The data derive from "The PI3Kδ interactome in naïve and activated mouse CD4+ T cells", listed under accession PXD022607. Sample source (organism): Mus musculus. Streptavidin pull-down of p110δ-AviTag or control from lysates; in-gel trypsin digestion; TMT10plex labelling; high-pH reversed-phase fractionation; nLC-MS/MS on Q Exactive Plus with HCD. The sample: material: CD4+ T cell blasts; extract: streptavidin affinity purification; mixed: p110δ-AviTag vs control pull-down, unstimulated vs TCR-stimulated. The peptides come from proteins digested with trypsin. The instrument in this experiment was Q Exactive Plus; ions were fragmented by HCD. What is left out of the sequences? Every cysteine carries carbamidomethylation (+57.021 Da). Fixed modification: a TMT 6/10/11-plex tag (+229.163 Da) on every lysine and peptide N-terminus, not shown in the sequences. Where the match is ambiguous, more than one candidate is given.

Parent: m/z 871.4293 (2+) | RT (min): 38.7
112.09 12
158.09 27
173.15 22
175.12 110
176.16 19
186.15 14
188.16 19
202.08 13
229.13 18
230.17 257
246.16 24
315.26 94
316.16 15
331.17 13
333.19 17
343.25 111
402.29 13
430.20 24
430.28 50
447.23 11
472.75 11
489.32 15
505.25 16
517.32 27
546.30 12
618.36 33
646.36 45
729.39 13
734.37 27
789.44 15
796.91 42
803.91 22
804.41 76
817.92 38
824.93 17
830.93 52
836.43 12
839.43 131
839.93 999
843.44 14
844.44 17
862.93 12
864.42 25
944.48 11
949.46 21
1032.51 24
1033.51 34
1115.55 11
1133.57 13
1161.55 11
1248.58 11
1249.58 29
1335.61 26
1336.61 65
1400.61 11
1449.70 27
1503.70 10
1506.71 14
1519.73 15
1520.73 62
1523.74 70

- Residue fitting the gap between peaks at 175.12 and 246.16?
  The observed gap, 71.04, agrees with the residue mass of alanine (A), 71.04.

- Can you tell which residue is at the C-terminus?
  R, that is, arginine.

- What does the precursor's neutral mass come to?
  1740.844 Da, which is the difference m/z − 1.00728 multiplied by 2.

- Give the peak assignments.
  [(175.12, "y1 +R"), (246.16, "y2 +A"), (333.19, "y3 +S"), (447.23, "y4 +N"), (546.30, "y5 +V"), (734.37, "y7 +ST"), (949.46, "y9 +NT"), (343.25, "b1 +L"), (430.28, "b2 +S"), (517.32, "b3 +S"), (646.36, "b4 +E"), (158.09, "y1-NH3"), (229.13, "y2-NH3"), (316.16, "y3-NH3"), (430.20, "y4-NH3"), (1032.51, "y10-CH4SO"), (1161.55, "y11-CH4SO"), (1248.58, "y12-CH4SO"), (1335.61, "y13-CH4SO"), (729.39, "b5-CH4SO"), (944.48, "b7-CH4SO"), (315.26, "a1"), (402.29, "a2"), (489.32, "a3"), (618.36, "a4"), (839.43, "prec-CH4SO²⁺"), (112.09, "imm R-NH3"), (230.17, "cleaved tag")]

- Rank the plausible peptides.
  LSSEM[Oxidation]NTSTVNSAR
Match confidence: 99%

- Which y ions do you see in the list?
  y1, y2, y3, y4, y5, y7 and y9.